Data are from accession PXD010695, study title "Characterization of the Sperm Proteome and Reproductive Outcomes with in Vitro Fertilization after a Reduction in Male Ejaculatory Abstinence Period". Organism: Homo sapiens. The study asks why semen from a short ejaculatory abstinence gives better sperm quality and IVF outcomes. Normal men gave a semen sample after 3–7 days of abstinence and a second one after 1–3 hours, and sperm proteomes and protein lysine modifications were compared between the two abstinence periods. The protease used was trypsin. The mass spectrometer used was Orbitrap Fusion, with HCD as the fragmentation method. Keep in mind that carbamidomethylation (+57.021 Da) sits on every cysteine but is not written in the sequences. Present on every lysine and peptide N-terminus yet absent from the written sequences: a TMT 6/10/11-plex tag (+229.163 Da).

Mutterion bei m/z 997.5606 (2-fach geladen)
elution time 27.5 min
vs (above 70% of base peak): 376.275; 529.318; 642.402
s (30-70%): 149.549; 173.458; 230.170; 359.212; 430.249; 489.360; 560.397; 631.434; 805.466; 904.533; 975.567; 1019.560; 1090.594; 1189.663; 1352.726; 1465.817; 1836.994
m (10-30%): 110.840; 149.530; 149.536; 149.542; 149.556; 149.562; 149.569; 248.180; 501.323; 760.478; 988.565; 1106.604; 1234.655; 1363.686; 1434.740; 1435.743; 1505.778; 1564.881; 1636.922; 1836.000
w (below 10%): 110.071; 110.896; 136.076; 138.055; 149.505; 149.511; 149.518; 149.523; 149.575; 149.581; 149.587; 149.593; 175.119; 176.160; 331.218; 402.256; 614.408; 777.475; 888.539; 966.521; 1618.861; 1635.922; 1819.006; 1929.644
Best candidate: EAVLYVDSQEAALK [0.99]
Formula: C84[13C]8H150N18[15N]2O28 | Precursor error: -3.6 ppm | Share of listed intensity explained: 74% | Bonds covered: 13 of 13 | Observed mass: 1993.107 Da | Residues the ladder does not order: none
Peak annotations:
ion	m/z
y1	376.275
y2	489.360
y3	560.397
y4	631.434
y5	760.478
y6	888.539
y7	975.567
y8	1090.594
y9	1189.663
y10	1352.726
y11	1465.817
y12	1564.881
y13	1635.922
b1	359.212
b2	430.249
b3	529.318
b4	642.402
b5	805.466
b6	904.533
b7	1019.560
b8	1106.604
b9	1234.655
b10	1363.686
b11	1434.740
b12	1505.778
b13	1618.861
y4-NH3	614.408
a1	331.218
a2	402.256
a3	501.323
a5	777.475
precursor-H2O^2	988.565
Imm-Y	136.076
cleaved tag	230.170
b11 M+1	1435.743
y13 M+1	1636.922